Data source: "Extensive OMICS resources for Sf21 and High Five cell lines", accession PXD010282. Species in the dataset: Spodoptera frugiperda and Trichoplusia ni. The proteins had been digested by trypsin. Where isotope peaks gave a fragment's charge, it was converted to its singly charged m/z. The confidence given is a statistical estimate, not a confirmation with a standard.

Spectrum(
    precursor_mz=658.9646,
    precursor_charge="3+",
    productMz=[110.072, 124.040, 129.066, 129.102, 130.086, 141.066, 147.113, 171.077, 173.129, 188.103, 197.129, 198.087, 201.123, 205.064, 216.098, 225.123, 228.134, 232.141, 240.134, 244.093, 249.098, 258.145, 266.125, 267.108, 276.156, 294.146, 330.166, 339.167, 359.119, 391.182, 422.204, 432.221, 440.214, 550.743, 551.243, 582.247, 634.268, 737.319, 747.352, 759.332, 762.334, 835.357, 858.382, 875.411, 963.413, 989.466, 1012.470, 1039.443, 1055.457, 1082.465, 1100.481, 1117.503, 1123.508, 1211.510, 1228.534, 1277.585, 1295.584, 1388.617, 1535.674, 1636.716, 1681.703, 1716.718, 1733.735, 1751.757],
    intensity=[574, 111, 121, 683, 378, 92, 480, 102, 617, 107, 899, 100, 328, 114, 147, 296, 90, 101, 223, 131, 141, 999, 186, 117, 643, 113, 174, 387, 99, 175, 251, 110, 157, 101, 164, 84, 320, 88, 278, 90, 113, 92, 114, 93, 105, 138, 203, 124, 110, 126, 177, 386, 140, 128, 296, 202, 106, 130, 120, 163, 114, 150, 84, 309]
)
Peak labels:
y1 147.113
y2 276.156
y3 391.182
y5 634.268
y6 747.352
y7 875.411
y8 1012.470
y10 1277.585
y12 1535.674
y13 1636.716
b2 225.123
b3 339.167
b4 440.214
b7 835.357
b8 963.413
b9 1100.481
b9²⁺ 550.743
b10 1228.534
y1-H2O 129.102
y1-NH3 130.086
y2-H2O 258.145
y7-NH3 858.382
y9-NH3 1123.508
y11-H2O 1388.617
y12-H2O²⁺ 759.332
y14-NH3 1733.735
b4-H2O 422.204
b5-H2O 551.243
b9-H2O 1082.465
b10-NH3 1211.510
a2 197.129
internal NT-CO 188.103
internal NT-H2O 198.087
internal NT 216.098
internal LN 228.134
internal NE 244.093
internal EH-H2O 249.098
internal HQ 266.125
internal EH 267.108
internal NED 359.119
imm(H) 110.072
Hits: {"[-17.0265]-QLNTEEHQHQINEDEK": "confident"}
Chemical formula: C81H123N25O33 | Calculated monoisotopic mass: 1973.8715 Da | Precursor mass error: +0.2 ppm | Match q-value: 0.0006 | Source protein: DNA repair protein RAD50 (LOC118268905, A0A9R0E989) | Residues: 495-510 | Species: Spodoptera frugiperda | Observed mass: 1973.872 Da | Order taken from the database: Q1-L2, N12-E13